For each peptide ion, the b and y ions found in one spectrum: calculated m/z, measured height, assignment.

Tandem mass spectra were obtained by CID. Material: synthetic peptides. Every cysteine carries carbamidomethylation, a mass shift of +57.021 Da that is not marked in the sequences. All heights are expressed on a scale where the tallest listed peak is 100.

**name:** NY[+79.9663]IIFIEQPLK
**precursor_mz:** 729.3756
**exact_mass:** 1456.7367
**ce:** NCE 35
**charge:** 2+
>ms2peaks
357.25	16 y3
358.08	25 b2
471.16	42 b3
485.31	13 y4
584.25	53 b4
614.35	60 y5
672.35	3 y10^2
844.40	36 b6
874.50	100 y7
973.44	12 b7
987.59	31 y8
1100.67	22 y9
1101.50	19 b8
1198.55	1 b9
1311.64	6 b10
//

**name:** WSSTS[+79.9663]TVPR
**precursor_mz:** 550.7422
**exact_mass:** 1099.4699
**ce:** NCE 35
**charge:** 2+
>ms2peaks
175.12	28 y1
236.65	3 y4^2
272.17	100 y2
274.12	27 b2
361.15	5 b3
370.67	2 y6^2
371.24	16 y3
414.19	6 y7^2
457.70	65 y8^2
462.20	9 b4
472.29	18 y4
629.20	6 b5
639.29	16 y5
730.24	6 b6
740.33	11 y6
827.37	51 y7
829.31	9 b7
914.40	15 y8
926.37	13 b8
//

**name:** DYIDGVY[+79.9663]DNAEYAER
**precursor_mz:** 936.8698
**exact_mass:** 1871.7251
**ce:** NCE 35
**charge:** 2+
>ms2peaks
279.10	3 b2
304.16	2 y2
375.20	12 y3
392.18	7 b3
426.70	2 y7^2
484.21	1 y8^2
507.21	7 b4
538.26	26 y4
564.23	3 b5
655.26	3 y10^2
663.30	20 b6
667.30	17 y5
683.77	4 y11^2
738.34	12 y6
741.28	21 y12^2
797.82	22 y13^2
852.38	13 y7
879.36	14 y14^2
906.33	24 b7
967.41	21 y8
1021.36	4 b8
1135.40	5 b9
1206.44	9 b10
1210.44	100 y9
1309.51	8 y10
1335.48	13 b11
1366.53	37 y11
1481.56	31 y12
1498.54	11 b12
1569.58	4 b13
1698.62	5 b14
//

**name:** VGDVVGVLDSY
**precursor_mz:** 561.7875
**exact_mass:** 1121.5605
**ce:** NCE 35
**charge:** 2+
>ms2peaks
182.08	47 y1
269.11	14 y2
371.19	14 b4
384.14	12 y3
470.26	74 b5
497.22	49 y4
527.28	9 b6
596.29	7 y5
626.35	84 b7
653.31	35 y6
739.43	33 b8
752.38	58 y7
854.46	21 b9
941.49	100 b10
//

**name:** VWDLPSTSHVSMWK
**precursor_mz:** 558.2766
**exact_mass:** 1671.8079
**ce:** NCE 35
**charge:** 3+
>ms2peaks
286.15	9 b2
401.18	4 b3
514.27	2 b4
580.28	24 y10^2
636.82	11 y11^2
694.34	100 y12^2
787.39	9 y6
//